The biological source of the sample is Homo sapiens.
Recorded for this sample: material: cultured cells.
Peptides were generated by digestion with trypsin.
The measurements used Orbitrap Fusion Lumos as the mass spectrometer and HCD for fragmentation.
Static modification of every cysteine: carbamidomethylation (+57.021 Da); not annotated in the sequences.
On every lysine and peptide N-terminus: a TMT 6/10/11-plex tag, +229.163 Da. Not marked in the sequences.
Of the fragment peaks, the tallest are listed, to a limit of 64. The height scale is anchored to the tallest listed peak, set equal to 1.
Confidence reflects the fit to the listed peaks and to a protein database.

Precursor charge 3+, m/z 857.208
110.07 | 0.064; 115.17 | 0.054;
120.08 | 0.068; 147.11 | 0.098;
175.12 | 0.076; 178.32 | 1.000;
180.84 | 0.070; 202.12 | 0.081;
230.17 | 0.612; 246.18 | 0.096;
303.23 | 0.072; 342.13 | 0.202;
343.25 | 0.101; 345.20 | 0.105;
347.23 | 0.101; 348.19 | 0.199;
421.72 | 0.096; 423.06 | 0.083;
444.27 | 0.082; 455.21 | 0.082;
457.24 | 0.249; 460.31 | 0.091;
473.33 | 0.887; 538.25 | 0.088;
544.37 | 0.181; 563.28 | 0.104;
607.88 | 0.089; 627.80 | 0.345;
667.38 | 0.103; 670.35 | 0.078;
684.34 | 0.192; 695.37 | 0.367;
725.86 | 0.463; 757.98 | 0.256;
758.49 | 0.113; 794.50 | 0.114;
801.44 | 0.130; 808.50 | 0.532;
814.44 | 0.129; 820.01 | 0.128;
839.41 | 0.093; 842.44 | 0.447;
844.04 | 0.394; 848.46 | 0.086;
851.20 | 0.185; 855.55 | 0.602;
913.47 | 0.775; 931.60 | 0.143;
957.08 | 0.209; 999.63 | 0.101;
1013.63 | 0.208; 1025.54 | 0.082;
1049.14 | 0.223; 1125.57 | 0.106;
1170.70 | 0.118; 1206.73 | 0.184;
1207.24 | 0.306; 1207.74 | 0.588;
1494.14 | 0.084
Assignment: LGSSKPKETVPTLAPK
How sure: almost certain
Other contenders: n/a
Mods: only the fixed ones | Monoisotopic mass: 2568.6026 Da | Matched intensity: 34% | Organism: Homo sapiens
Peak assignments:
y2+ 473.33
cleaved tag 230.17
y6+ 855.55
b9++ 808.50
b8++ 757.98
b14++ 1049.14
b12++ 957.08
b13++ 1013.63
parent-H2O+++ 851.20
y3+ 544.37
b5+ 931.60
y11++ 820.01
y5+ 758.49
b1+ 343.25